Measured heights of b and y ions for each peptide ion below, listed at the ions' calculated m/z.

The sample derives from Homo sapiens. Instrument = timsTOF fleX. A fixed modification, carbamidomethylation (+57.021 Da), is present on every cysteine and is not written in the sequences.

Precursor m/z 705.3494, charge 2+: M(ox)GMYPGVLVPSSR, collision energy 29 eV
262.151	55	y_2
336.105	98	b_3
446.236	64	y_4
499.168	27	b_4
752.311	39	b_7
911.531	100	y_9
964.463	27	b_9
1074.594	58	y_10

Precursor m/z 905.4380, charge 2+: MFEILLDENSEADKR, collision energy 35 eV
303.214	66	y_2
408.159	51	b_3
489.278	46	y_4
521.243	100	b_4
618.321	100	y_5
747.411	58	b_6
819.396	17	y_7
862.438	49	b_7
948.438	53	y_8
1063.465	68	y_9
1176.549	53	y_10

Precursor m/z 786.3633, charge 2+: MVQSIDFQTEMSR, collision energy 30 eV
359.175	47	b_3
393.191	70	y_3
446.207	21	b_4
522.234	47	y_4
559.291	100	b_5
623.282	49	y_5
674.318	18	b_6
751.340	34	y_6
898.409	58	y_7
1013.436	57	y_8
1050.492	39	b_9
1126.520	28	y_9
1179.535	19	b_10
1213.552	44	y_10

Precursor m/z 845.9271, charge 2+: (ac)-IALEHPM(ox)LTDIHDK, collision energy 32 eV
262.140	61	y_2
399.199	50	y_3
512.283	100	y_4
1085.530	62	y_9
1179.571	53	b_10
1292.656	45	b_11
1544.741	21	b_13

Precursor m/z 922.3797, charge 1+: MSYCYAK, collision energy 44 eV
382.143	82	b_3
541.244	70	y_4
542.174	51	b_4
704.307	100	y_5
776.274	92	b_6
791.339	33	y_6